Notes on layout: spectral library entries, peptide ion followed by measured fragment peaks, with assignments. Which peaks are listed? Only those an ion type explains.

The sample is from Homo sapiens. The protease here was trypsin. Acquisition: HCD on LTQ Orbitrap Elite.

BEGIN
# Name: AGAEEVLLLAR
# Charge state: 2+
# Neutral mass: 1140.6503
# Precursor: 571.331
   mass/charge           Int.          label
--------------------------------------------
       684.476            100             y6
       813.519             82             y7
       440.177             40         b5-H2O
       311.135             35         b4-H2O
       359.240             30             y3
       173.092             28     int. AE-CO
       258.108             25       int. GAE
       183.076             22    int. AE-H2O
       201.087             18        int. AE
       246.156             15             y2
       175.119             10             y1
       795.508             10         y7-H2O
       329.145              8             b4
       458.189              6             b5
       129.066              5             b2
       301.150              5             a4
       240.098              5   int. GAE-H2O
       342.213              3         y3-NH3
       229.129              2         y2-NH3
       200.103              2             b3
       326.243              2       int. VLL
       213.159              1        int. VL
       227.175              1        int. LL
       430.193              1             a5
       199.180              1     int. LL-CO
       455.286              1      int. EVLL
       185.164              1     int. VL-CO
END
Conf.: 0.99